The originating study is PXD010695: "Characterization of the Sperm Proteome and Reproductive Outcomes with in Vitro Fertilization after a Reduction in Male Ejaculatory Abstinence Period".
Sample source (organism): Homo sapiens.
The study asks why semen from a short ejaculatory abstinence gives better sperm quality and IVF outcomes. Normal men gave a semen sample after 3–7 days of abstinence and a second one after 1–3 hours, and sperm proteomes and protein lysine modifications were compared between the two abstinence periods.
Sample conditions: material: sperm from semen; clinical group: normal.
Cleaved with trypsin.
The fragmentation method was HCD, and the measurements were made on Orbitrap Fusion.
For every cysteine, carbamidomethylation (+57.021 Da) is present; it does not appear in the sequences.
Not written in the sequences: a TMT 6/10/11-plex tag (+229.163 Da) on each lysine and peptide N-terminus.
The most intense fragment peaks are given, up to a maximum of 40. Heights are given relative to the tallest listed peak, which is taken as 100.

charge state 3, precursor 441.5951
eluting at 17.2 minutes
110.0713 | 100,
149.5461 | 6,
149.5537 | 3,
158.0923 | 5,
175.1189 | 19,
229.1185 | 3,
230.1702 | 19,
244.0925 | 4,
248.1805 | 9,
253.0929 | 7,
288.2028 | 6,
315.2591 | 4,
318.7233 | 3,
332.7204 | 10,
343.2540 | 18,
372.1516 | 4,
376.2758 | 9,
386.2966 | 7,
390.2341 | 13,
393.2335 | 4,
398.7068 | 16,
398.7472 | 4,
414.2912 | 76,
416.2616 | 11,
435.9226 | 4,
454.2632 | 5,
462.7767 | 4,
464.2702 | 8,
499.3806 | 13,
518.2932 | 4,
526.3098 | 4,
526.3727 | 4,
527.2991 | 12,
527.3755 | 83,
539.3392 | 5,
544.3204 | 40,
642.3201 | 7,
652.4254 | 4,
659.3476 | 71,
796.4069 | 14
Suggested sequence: LALHDQQLR - confident
Modified residues: only the fixed ones; Chemical formula: C55[13C]4H100N17[15N]O16; Calculated mass: 1321.7669 Da; Precursor mass error: -2.6 ppm; Bond coverage: 8 of 8; Species: Homo sapiens; Order taken from the database: none
Peak identities:
mz,ion
110.07,imm. H
158.09,y1-17
175.12,y1
230.17,whole tag
244.09,internal DQ
253.09,internal HD
288.20,y2
315.26,a1
332.72,b4^2
343.25,b1
372.15,internal DQQ
386.30,a2
390.23,b5^2
398.71,y6^2
414.29,b2
416.26,y3
435.92,p-17^3
454.26,b6^2
499.38,a3
518.29,b7^2
526.31,y4-18
527.30,y4-17
527.38,b3
544.32,y4
642.32,y5-17
659.35,y5
796.41,y6